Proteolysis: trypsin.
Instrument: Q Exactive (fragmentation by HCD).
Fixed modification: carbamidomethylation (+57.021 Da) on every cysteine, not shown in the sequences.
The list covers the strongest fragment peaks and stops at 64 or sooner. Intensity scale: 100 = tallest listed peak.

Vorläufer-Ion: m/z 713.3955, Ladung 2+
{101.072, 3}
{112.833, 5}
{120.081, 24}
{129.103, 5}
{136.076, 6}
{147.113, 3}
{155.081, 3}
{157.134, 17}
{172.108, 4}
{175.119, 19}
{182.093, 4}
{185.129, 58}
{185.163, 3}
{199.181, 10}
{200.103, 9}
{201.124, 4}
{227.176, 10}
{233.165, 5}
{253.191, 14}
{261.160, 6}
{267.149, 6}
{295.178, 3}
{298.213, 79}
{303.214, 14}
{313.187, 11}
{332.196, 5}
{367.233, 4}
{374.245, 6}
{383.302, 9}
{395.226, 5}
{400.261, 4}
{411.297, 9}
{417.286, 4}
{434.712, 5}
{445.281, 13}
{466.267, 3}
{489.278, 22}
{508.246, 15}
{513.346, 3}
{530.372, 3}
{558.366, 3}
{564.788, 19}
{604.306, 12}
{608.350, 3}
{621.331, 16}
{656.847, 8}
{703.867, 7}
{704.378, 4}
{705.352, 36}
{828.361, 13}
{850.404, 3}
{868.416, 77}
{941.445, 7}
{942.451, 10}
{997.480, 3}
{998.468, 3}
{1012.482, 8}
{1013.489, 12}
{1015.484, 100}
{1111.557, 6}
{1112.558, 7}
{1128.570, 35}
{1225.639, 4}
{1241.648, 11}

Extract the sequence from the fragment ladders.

With a charge of 2+, the precursor at m/z 713.3955 amounts to 1424.776 Da as a neutral molecule.

y series from the C-terminal end, starting value H2O + H+ (19.018):
y1 175.119: +156.101 = R
y2 303.214: +128.095 = K
y(n) 489.278: +186.064 = possibly W, or A + D, or E + G (order not shown)
y(n) 604.306: +115.028 = D
y(n) 705.352: +101.046 = T
y(n) 868.416: +163.064 = Y
y(n) 1015.484: +147.068 = F
y(n) 1128.570: +113.086 = L/I
y(n) 1241.648: +113.078 = L/I
Last y ion to MH+: 184.14 = possibly A + L/I (order not shown)

Here is the b series, read from the N-terminus and starting from a proton (1.007):
b2 185.129: +184.122 = possibly A + L/I (order not shown)
b3 298.213: +113.084 = L/I
b4 411.297: +113.084 = L/I
b5 558.366: +147.069 = F

From these steps alone: <184.122>LLFYTD<186.064>KR. Leu and Ile weigh the same, so both are written L.

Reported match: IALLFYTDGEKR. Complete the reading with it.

IA weighs 184.121, for the gap of 184.122.
GE weighs 186.064, for the gap of 186.064.
The whole peptide comes to 1424.766 Da, against 1424.776 measured.

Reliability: near certain
Assigned peaks: 175.119 (y1), 303.214 (y2), 489.278 (y4), 604.306 (y5), 705.352 (y6), 868.416 (y7), 434.712 (y7²⁺), 1015.484 (y8), 508.246 (y8²⁺), 1128.570 (y9), 564.788 (y9²⁺), 1241.648 (y10), 621.331 (y10²⁺), 656.847 (y11²⁺), 185.129 (b2), 298.213 (b3), 411.297 (b4), 558.366 (b5), 850.404 (y7-H2O), 997.480 (y8-H2O), 998.468 (y8-NH3), 157.134 (a2), 383.302 (a4), 530.372 (a5), 199.181 (LL-CO internal), 227.176 (LL internal), 233.165 (LF-CO internal), 261.160 (LF internal), 374.245 (LLF internal), 445.281 (ALLF internal), 120.081 (imm. F), 136.076 (imm. Y)